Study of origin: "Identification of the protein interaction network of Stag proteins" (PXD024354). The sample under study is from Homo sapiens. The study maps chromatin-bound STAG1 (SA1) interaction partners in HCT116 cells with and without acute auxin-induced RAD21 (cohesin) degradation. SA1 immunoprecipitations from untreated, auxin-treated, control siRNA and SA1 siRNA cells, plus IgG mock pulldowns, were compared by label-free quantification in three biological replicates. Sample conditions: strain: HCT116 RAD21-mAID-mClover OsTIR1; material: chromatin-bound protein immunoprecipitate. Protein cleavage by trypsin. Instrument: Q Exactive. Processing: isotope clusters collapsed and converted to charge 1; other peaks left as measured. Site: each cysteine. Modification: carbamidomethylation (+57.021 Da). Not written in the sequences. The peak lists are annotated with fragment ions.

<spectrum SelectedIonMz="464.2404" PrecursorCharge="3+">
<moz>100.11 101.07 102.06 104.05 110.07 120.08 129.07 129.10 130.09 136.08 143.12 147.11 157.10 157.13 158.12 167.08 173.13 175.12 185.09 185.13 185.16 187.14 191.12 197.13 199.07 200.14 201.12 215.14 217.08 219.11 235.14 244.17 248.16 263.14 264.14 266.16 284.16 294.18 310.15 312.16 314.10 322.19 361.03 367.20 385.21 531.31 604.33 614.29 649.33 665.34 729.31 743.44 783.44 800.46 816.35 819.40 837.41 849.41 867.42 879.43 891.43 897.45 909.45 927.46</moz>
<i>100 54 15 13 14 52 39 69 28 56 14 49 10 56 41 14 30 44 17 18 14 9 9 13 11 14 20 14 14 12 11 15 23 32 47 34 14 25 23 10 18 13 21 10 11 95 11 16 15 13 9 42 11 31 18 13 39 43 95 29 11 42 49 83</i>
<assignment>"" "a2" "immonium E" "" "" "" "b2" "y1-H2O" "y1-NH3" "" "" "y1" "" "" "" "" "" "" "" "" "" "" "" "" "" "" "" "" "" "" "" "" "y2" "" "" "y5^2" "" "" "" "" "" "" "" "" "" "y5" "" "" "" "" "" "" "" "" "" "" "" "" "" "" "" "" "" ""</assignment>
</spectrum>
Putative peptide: GADSELSTVPSVTK
How sure: 0.90
Also possible: n/a
Modifications: none
Elemental formula: C58H99N15O24
Bond coverage: 4 of 13
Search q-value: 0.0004
Protein match: 28S rRNA (cytosine(4447)-C(5))-methyltransferase (NOP2, P46087)
Location: 656-669
Taxon: Homo sapiens
Observed mass: 1389.699 Da
Residues whose order the peaks leave open: G1-A2, D3-V9, P10-V12